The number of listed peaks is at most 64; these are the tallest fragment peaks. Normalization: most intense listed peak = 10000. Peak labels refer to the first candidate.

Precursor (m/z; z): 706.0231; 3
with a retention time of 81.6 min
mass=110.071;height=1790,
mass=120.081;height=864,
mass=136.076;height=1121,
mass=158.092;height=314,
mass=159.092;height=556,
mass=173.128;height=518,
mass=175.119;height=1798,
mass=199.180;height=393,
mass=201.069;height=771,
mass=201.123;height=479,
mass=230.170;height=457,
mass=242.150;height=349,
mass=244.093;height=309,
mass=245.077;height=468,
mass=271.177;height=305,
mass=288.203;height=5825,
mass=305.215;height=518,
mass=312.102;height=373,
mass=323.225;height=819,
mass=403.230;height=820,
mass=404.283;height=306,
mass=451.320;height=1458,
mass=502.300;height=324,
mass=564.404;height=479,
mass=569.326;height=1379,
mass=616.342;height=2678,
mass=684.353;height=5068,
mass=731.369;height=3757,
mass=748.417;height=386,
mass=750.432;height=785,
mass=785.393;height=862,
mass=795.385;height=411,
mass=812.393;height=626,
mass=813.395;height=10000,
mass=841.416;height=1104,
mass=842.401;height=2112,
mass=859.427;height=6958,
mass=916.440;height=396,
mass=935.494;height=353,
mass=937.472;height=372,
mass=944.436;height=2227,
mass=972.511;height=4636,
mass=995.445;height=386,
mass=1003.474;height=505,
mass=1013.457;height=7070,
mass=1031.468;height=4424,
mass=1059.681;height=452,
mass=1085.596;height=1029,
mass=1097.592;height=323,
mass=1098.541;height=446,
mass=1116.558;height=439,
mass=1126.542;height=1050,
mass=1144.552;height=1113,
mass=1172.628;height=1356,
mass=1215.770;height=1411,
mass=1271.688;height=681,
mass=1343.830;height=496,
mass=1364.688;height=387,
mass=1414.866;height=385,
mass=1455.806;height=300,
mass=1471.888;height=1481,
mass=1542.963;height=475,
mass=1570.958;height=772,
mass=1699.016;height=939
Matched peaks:
y1: 175.119
y2: 288.203
y3: 403.230
y4: 502.300
y5: 616.342
y6: 731.369
y7: 859.427
y8: 972.511
y9: 1085.596
y10: 1172.628
b2: 569.326
b3: 684.353
b4: 813.395
b5: 944.436
b6: 1031.468
b7: 1144.552
y1-NH3: 158.092
y2-NH3: 271.177
y7-H2O: 841.416
y7-NH3: 842.401
b4-H2O: 795.385
b6-H2O: 1013.457
b7-H2O: 1126.542
a5: 916.440
a6: 1003.474
a7: 1116.558
internal SL-CO: 173.128
internal SL: 201.123
internal IQ: 242.150
internal QD: 244.093
internal DE: 245.077
imm(Y): 136.076
tag ion: 305.215
Suggested sequence: [+304.2071]-TYDEMSLIQDNVDLR, confident
Modified residues: a TMTpro tag on the N-terminus
Calculated mass: 2115.0479 Da
Matched intensity: 77%
Bonds covered: 13 of 14
From protein: Transmembrane prolyl 4-hydroxylase (P4htm, A6I372)
Residues: 385-399
Neutral mass: 2115.047 Da

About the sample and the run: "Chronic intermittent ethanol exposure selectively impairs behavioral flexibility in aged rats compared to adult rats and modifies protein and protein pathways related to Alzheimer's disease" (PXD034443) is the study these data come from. Source organism: Rattus norvegicus. Experimental condition: material: hippocampus; time: young adult (8 weeks old at start); tmt mix: ethanol gavage and water gavage rats; fraction: 13. Digestion of the proteins employed trypsin. MS instrument: Q Exactive HF.